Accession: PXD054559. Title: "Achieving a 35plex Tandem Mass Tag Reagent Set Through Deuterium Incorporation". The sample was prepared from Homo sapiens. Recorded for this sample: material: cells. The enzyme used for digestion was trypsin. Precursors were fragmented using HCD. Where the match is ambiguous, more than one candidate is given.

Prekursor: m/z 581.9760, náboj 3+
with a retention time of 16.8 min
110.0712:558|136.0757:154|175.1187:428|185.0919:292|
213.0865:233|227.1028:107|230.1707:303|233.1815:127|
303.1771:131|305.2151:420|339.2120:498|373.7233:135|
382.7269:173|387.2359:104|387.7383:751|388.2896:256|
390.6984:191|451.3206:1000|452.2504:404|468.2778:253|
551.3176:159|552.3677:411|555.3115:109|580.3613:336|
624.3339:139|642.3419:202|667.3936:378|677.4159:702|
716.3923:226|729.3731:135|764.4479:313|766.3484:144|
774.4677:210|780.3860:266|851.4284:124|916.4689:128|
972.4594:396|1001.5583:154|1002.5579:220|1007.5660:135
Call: (+304.21)-M(+15.99)VNDAEPDTK(+304.21)
Est. probability: 99%
PTMs: a TMTpro tag on the N-terminus, oxidation on M1 and a TMTpro tag on K10 | Precursor mass error: +3.2 ppm | Matched intensity: 36% | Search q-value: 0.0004 | Organism: Homo sapiens | Neutral mass: 1742.906 Da | Stretches of unproven order: N3-D4
Ion assignments:
ion	m/z
cleaved tag	305.2151
y4-H2O 2+	373.7233
y4 2+	382.7269
y1	451.3206
b1	452.2504
b2	551.3176
y2	552.3677
y3	667.3936
b4-CH4SO	716.3923
y4	764.4479
b4	780.3860
b5	851.4284
b6-CH4SO	916.4689